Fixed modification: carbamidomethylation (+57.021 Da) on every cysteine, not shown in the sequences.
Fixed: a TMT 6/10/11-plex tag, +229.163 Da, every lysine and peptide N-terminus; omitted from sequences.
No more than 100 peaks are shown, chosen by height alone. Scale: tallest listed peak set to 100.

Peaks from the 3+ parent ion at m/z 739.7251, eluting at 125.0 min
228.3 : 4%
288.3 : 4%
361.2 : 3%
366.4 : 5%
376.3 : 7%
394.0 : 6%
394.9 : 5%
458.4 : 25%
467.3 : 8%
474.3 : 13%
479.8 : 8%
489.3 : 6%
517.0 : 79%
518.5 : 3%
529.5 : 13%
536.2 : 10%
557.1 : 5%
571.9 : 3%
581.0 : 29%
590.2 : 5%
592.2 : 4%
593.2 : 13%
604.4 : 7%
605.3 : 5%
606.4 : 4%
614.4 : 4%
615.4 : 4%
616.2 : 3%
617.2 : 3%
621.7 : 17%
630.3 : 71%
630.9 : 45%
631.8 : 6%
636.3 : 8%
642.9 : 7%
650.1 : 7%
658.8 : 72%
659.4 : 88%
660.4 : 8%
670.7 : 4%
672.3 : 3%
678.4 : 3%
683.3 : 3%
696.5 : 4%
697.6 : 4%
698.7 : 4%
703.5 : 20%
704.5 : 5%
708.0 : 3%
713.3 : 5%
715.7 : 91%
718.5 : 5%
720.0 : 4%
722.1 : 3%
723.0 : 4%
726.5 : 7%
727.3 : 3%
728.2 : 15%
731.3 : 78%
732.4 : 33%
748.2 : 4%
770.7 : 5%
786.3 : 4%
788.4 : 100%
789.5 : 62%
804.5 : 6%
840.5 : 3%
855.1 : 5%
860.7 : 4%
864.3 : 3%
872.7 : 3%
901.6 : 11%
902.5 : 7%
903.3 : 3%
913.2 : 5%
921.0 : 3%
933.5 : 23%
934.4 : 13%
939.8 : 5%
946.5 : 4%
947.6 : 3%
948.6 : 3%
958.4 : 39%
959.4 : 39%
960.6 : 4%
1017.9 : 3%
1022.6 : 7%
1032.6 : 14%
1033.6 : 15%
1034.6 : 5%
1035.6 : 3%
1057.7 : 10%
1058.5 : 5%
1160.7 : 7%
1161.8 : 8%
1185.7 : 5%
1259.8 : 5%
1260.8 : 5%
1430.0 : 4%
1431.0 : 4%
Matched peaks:
288.3 → y2 +LR
474.3 → y4 +GE
731.3 → y6 +PC
788.4 → y7 +G
901.6 → y8 +L
958.4 → y9 +G
479.8 → y9(2+)
1057.7 → y10 +V
529.5 → y10(2+)
1185.7 → y11 +Q
593.2 → y11(2+)
642.9 → y12(2+) +V
361.2 → b1 +M
604.4 → b4 +GSV
703.5 → b5 +V
804.5 → b6 +T
933.5 → b7 +E
467.3 → b7(2+)
1032.6 → b8 +V
517.0 → b8(2+)
1160.7 → b9 +Q
581.0 → b9(2+)
1259.8 → b10 +V
630.3 → b10(2+)
658.8 → b11(2+) +G
715.7 → b12(2+) +L
713.3 → y6-H2O
704.5 → b5 isotope
732.4 → y6 isotope
789.5 → y7 isotope
902.5 → y8 isotope
934.4 → b7 isotope
1058.5 → y10 isotope
1260.8 → b10 isotope
Suggested sequence: MGSVVTEVQVGLGPCGELR 0.99
PTMs: only the fixed ones | Elemental formula: C91[13C]4H162N25[15N]O30S2 | Monoisotopic mass: 2216.1496 Da | Bond coverage: 13 of 18 | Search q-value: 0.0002 | Organism: Paratrimastix pyriformis | Observed mass: 2216.153 Da

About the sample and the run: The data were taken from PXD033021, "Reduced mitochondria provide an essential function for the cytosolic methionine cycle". The analysed material came from Paratrimastix pyriformis. Experimental condition: material: cells; tmt channels: differential centrifugation subcellular fractions (LOPIT). Enzyme used for proteolysis: trypsin. Fragmentation by CID; spectra measured on Orbitrap Fusion. Low-resolution MS/MS; allow 0.5 m/z on fragment masses.